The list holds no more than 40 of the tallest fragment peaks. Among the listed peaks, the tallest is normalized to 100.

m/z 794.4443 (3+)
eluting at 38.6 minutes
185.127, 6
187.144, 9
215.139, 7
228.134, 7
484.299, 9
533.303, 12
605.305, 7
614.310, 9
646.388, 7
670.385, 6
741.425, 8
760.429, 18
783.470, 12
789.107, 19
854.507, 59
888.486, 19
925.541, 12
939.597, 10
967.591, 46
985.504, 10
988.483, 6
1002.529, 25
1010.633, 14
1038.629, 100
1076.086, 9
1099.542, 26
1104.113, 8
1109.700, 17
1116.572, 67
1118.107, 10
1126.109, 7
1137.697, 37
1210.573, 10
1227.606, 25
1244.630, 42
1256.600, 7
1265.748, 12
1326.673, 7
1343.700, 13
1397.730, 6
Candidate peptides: {"ITLDRAIALAVQNNQNLRTEK": "99%"}
Chemical formula: C101H177N33O33 | Error: -3.2 ppm | Bond coverage: 14 of 20 | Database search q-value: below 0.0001 | Observed mass: 2380.311 Da | Order not fixed by the main ion series: I1-T2, L3-A6, R18-E20
Assigned peaks: {"185.127": "internal AI", "187.144": "a2", "215.139": "b2", "228.134": "internal VQ", "484.299": "b9(2+)", "533.303": "y4", "614.310": "y10-17(2+)", "646.388": "y5", "670.385": "b6", "760.429": "y6", "783.470": "b7", "854.507": "b8", "888.486": "y7", "939.597": "a9", "967.591": "b9", "985.504": "y8-17", "1002.529": "y8", "1010.633": "a10", "1038.629": "b10", "1099.542": "y9-17", "1109.700": "a11", "1116.572": "y9", "1118.107": "b20(2+)", "1126.109": "y20-17(2+)", "1137.697": "b11", "1227.606": "y10-17", "1244.630": "y10", "1265.748": "b12", "1326.673": "y11-17", "1343.700": "y11"}

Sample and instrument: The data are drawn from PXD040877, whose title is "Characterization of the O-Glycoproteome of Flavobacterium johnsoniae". The sample was obtained from Flavobacterium johnsoniae UW101. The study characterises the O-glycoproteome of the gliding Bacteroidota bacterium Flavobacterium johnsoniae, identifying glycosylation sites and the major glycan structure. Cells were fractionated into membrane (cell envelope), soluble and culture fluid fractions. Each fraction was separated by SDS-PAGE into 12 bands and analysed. Experimental condition: strain: UW101; extract: SDS-PAGE gel bands, trypsin digest. Cleaved with trypsin. The mass spectrometer was Orbitrap Fusion Lumos.